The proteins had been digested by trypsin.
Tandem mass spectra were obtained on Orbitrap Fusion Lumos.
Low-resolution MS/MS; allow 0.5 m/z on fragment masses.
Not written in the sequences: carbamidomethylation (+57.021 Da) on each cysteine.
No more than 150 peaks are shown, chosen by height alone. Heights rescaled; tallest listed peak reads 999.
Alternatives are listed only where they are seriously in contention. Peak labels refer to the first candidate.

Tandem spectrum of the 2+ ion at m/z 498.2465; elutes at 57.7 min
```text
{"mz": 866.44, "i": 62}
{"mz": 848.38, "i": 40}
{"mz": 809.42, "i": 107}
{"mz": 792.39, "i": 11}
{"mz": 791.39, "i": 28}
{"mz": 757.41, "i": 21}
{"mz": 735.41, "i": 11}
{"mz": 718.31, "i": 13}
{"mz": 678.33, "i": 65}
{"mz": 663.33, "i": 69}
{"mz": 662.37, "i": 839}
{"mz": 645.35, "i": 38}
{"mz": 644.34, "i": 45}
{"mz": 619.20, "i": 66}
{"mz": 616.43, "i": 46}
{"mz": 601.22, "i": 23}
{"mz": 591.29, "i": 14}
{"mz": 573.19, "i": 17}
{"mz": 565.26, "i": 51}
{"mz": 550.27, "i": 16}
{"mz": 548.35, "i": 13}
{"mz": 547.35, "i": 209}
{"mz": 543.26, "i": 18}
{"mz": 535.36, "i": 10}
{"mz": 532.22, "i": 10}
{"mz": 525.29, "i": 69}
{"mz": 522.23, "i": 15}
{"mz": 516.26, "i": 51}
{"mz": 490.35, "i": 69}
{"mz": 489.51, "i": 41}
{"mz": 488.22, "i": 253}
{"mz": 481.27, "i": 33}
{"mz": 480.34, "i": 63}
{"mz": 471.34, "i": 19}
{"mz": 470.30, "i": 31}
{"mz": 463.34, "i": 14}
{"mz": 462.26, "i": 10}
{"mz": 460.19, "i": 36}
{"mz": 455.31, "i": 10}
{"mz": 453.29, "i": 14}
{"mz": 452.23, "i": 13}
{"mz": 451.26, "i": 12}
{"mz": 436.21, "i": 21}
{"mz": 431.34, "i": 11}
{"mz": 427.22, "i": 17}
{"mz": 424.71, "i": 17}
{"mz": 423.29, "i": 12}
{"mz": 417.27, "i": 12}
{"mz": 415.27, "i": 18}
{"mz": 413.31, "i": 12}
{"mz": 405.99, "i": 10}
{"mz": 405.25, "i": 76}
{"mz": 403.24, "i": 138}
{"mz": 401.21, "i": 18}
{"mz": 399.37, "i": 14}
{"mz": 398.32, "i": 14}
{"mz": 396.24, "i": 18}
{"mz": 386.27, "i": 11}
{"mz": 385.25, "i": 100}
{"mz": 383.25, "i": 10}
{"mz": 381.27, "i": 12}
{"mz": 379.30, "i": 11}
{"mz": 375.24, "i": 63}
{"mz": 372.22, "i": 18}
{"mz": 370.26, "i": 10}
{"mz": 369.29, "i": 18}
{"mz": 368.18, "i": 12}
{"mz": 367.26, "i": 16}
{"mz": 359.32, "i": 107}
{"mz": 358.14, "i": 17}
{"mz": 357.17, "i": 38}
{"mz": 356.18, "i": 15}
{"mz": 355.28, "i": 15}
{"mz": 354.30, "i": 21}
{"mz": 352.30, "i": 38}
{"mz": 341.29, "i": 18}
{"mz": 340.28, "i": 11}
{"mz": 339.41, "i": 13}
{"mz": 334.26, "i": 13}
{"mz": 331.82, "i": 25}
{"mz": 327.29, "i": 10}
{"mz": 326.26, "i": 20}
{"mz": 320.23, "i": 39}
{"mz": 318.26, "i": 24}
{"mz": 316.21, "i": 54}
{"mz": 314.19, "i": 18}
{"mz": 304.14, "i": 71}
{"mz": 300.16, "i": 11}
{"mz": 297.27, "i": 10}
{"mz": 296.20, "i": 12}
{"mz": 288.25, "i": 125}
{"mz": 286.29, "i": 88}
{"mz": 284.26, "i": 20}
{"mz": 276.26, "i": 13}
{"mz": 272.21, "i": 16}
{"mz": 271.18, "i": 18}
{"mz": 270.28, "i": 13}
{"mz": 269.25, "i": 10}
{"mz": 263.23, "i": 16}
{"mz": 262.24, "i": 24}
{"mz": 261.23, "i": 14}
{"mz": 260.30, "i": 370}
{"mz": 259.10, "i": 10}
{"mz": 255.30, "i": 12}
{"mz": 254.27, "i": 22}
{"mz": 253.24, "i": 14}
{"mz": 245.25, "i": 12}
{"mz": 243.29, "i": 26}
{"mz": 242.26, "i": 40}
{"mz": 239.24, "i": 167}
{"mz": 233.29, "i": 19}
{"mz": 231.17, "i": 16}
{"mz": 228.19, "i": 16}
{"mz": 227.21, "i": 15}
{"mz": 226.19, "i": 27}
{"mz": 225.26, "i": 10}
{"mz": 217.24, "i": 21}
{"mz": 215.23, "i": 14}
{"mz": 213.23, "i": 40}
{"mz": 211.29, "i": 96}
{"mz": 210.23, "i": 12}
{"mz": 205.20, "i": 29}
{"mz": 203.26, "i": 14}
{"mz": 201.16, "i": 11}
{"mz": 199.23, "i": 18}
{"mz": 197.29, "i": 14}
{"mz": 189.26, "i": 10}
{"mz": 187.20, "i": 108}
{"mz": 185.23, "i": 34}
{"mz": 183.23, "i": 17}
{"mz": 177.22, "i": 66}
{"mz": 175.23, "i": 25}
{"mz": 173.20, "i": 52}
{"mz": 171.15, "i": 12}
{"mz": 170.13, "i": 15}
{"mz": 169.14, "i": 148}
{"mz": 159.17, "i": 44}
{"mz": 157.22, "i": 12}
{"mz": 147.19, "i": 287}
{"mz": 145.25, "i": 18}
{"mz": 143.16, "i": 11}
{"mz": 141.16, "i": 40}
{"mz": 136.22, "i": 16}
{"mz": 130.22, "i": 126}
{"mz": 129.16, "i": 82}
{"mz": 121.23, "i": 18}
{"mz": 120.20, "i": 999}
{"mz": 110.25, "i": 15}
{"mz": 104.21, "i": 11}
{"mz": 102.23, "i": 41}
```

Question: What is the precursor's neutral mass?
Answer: 994.478 Da = 2 × (m/z − 1.00728).

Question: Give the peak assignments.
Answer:
147.19 y1
260.30 y2
359.32 y3
490.35 y4
547.35 y5
662.37 y6
809.42 y7
405.25 y7(2+)
866.44 y8
187.20 b2
129.16 y1-H2O
130.22 y1-NH3
242.26 y2-H2O
644.34 y6-H2O
791.39 y7-H2O
848.38 y8-H2O
169.14 b2-H2O
316.21 b3-H2O
488.22 b5-H2O
619.20 b6-H2O
159.17 a2
120.20 immonium F
548.35 y5+i
663.33 y6+i
792.39 y7-H2O+i

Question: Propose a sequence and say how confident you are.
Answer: EGFDGMVIK - almost certain